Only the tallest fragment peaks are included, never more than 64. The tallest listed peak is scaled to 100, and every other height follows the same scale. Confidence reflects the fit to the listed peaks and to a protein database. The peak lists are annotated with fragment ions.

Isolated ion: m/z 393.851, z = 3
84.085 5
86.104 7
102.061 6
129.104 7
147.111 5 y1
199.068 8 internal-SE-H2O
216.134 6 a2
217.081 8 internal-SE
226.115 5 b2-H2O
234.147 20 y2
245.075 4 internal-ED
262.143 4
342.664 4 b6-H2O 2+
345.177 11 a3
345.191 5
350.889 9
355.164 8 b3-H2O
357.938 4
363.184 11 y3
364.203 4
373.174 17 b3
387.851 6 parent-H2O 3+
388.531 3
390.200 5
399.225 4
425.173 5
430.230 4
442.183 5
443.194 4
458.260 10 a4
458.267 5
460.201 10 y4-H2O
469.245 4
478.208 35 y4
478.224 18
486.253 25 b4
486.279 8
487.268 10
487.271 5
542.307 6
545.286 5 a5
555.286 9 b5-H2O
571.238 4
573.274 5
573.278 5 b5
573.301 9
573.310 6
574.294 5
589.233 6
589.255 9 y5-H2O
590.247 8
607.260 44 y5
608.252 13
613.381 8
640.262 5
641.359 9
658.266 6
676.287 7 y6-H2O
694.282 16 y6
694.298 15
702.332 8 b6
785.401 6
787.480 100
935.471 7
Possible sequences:
#1 DKEISEDESK (confident, 99%)
Modified residues: none
Molecular formula: C47H78N12O23
Monoisotopic mass: 1178.5303 Da
Intensity explained: 46%
Bonds covered: 7 of 9
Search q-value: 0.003
From protein: Ribosome-recycling factor (frr, P56398)
Position in protein: 145-154
Species: Helicobacter pylori
Order taken from the database: D1-E3

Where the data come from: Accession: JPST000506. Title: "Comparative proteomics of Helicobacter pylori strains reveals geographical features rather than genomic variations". Sample conditions: organism: Helicobacter pylori. Proteolytic enzyme: trypsin.